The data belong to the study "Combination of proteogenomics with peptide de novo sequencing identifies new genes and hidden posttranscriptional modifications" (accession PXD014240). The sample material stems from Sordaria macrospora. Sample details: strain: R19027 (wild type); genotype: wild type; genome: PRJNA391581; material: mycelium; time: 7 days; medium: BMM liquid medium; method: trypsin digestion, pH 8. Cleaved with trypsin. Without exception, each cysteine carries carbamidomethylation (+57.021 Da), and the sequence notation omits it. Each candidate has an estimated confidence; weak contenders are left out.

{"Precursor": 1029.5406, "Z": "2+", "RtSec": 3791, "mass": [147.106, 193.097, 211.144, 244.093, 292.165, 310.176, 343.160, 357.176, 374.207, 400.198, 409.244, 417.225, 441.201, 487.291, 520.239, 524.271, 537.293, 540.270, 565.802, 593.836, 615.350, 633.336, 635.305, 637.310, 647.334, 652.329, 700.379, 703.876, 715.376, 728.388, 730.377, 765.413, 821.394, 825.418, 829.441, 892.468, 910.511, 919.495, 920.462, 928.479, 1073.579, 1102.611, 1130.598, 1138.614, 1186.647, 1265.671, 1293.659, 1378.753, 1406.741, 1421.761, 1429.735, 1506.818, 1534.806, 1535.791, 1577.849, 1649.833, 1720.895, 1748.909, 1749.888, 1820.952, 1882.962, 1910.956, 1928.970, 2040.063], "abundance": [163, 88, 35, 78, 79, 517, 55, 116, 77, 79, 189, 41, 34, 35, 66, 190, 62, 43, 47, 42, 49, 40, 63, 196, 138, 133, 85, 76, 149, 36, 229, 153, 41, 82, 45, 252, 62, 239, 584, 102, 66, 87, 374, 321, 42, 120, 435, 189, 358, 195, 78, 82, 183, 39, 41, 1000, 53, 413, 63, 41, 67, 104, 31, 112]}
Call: GYPYRPSVPLYLQDVYK (0.99)
Elemental formula: C99H144N22O26 | Precursor mass error: +2.2 ppm | Explained intensity: 85% | Bonds covered: 10 of 16 | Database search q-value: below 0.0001 | From protein: TauD/TfdA-like domain-containing protein (SMACR_12729, A0A8S8ZL79) | Residues: 41-57
Peak annotations: a2+ (193.097); int. PL (211.144); int. QD (244.093); y2-H2O+ (292.165); y2+ (310.176); int. QDV (343.160); int. LQD (357.176); int. PLY (374.207); y3+ (409.244); int. PYR (417.225); int. PLYL (487.291); int. YLQD (520.239); y4+ (524.271); b10++ (565.802); int. PLYLQ (615.350); y5-NH3+ (635.305); b5+ (637.310); b11++ (647.334); y5+ (652.329); int. PYRPSV (700.379); b12++ (703.876); int. PLYLQD (730.377); y6+ (765.413); b7+ (821.394); b14++ (825.418); a8+ (892.468); y15++ (919.495); b8+ (920.462); y7+ (928.479); a10+ (1102.611); b10+ (1130.598); y9+ (1138.614); a11+ (1265.671); b11+ (1293.659); a12+ (1378.753); b12+ (1406.741); y12+ (1421.761); a13+ (1506.818); b13+ (1534.806); b14+ (1649.833); a15+ (1720.895); b15+ (1748.909); y15-NH3+ (1820.952)